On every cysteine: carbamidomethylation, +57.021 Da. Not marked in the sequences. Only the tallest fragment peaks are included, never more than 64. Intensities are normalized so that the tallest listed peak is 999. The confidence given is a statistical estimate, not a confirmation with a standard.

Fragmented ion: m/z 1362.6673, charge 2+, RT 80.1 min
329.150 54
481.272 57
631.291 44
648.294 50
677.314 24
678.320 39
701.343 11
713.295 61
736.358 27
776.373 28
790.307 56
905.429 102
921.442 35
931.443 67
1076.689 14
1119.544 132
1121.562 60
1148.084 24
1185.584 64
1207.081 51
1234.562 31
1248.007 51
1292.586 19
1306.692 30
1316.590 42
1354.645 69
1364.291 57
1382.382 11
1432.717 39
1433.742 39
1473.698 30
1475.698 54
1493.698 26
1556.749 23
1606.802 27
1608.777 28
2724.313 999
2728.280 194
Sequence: IVDFSDVENSWSILPTGQSGNPFSK, probable
Mods: none
Molecular formula: C122H182N30O41
Error: +4.5 ppm
Protein's organism: Flavobacterium johnsoniae
Observed mass: 2723.320 Da
Peak assignments:
329.150 54 ?
481.272 57 ?
631.291 44 ?
648.294 50 ?
677.314 24 b_6
678.320 39 ?
701.343 11 ?
713.295 61 ?
736.358 27 y_7
776.373 28 b_7
790.307 56 ?
905.429 102 b_8
921.442 35 y_9
931.443 67 ?
1076.689 14 ?
1119.544 132 y_11
1121.562 60 ?
1148.084 24 ?
1185.584 64 ?
1207.081 51 ?
1234.562 31 ?
1248.007 51 ?
1292.586 19 b_11
1306.692 30 ?
1316.590 42 ?
1354.645 69 ?
1364.291 57 ?
1382.382 11 ?
1432.717 39 y_14
1433.742 39 ?
1473.698 30 ?
1475.698 54 b_13-NH3
1493.698 26 ?
1556.749 23 ?
1606.802 27 ?
1608.777 28 ?
2724.313 999 prec
2728.280 194 ?

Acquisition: The analysed material came from Flavobacterium johnsoniae. The proteins underwent trypsin digestion. MS/MS acquired on timsTOF Pro.